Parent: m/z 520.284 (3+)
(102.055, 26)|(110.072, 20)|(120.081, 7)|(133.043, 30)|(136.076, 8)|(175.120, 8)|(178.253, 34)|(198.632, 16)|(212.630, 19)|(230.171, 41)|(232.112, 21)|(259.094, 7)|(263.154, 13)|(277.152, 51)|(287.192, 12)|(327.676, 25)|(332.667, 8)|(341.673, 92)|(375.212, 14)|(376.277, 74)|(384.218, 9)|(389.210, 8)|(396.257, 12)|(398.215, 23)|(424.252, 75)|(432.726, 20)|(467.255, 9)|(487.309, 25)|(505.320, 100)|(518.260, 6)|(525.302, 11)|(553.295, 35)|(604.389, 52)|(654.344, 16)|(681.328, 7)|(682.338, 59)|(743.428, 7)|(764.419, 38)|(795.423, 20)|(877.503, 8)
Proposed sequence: [+229.1629]-GHEELC[+57.0215]VEK[+229.1629]
Probability correct: 99%
Next best: none
Modified residues: a TMT 6/10/11-plex tag on the N-terminus, carbamidomethylation on C6 and a TMT 6/10/11-plex tag on K9
Monoisotopic mass: 1557.8227 Da
Matched intensity: 81%
Backbone bonds with an ion: 8 of 8
Organism: Desulfitobacterium hafniense
Residues the ladder does not order: none
Matched peaks:
505.320  y2
341.673  b4²⁺
424.252  b2
376.277  y1
682.338  b4
604.389  y3
277.152  b3²⁺
230.171  whole tag
764.419  y4
553.295  b3
133.043  immonium C(cam)
102.055  immonium E
487.309  y2-H2O
398.215  b5²⁺
110.072  immonium H
795.423  b5
212.630  b2²⁺
654.344  a4
396.257  a2
287.192  b1
525.302  a3
877.503  y5
389.210  b5-H2O²⁺
332.667  b4-H2O²⁺
259.094  EE internal

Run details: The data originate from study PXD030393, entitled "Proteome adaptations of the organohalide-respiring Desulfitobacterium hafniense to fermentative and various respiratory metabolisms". The material is from Desulfitobacterium hafniense DCB-2. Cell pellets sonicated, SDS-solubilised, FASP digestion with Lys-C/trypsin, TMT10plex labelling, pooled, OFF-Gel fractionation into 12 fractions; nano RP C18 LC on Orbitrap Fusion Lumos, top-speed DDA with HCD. Sample details: strain: DCB-2; material: cells; extract: OFF-Gel peptide fraction; fraction: 03. Cleaved with trypsin. Mass spectrometer: Orbitrap Fusion Lumos. Fragmentation method: HCD.